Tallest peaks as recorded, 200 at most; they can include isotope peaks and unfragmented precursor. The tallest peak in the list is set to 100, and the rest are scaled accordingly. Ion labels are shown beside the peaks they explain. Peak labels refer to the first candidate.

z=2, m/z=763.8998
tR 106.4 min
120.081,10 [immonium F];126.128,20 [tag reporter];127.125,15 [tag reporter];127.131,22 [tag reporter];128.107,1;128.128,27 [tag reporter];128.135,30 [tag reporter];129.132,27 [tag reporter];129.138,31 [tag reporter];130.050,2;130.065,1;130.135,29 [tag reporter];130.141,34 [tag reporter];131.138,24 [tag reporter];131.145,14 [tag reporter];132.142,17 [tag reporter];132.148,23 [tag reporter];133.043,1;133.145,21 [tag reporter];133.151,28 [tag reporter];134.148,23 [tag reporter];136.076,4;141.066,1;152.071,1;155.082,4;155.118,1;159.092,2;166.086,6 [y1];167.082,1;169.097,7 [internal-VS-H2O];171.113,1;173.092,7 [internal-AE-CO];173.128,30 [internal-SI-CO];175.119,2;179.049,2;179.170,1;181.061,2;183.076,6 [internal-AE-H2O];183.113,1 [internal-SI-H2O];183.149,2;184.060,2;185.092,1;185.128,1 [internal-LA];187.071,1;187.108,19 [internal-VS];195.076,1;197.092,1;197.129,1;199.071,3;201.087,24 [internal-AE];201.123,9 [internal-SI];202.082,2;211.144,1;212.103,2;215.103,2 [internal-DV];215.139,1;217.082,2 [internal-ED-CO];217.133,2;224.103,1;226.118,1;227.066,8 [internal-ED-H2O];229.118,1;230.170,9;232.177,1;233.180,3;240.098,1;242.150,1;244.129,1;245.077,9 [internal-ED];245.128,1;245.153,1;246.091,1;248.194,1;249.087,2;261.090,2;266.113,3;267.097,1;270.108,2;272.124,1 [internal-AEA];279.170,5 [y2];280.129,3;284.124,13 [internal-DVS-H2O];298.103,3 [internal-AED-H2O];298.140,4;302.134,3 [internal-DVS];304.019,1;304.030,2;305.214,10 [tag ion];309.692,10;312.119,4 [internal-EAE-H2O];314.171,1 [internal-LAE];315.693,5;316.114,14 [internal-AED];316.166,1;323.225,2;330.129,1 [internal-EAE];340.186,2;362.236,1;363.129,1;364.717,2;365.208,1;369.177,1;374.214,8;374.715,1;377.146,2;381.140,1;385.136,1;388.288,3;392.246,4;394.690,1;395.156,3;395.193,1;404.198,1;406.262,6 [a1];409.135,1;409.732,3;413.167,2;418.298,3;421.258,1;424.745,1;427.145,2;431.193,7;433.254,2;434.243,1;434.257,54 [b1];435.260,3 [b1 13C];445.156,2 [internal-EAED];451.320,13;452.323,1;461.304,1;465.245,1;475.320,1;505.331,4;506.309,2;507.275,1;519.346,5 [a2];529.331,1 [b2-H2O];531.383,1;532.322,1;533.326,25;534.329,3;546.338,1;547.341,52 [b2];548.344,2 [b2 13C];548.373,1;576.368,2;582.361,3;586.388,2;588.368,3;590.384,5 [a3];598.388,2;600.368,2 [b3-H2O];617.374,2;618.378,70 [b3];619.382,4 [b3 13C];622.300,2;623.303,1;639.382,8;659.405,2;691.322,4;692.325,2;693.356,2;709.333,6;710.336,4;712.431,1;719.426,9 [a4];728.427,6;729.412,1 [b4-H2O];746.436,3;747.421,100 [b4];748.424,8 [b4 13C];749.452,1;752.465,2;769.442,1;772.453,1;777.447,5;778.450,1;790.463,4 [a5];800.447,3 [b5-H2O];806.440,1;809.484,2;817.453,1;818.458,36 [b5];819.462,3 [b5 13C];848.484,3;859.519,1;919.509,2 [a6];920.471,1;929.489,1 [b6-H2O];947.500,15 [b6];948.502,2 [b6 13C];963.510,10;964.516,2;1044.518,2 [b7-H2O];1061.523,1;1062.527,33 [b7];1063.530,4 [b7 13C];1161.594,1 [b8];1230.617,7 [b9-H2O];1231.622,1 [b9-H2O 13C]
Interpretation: [TMTpro]-ELAEAEDVSIF
Reliability: 99%
Alternative assignments: n/a
Chemical formula: C62[13C]7H108N12[15N]2O24
Calculated monoisotopic mass: 1525.7836 Da
Matched intensity: 77%
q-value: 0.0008
Peptide ends: one end was not made by the enzyme

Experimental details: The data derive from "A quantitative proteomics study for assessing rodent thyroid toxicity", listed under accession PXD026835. The sample originates from Rattus norvegicus. Sample conditions: strain: Wistar (RjHan:WI), male; material: liver; fraction: 1. Proteolysis was carried out with trypsin. MS/MS on Q Exactive HF, fragmentation by HCD.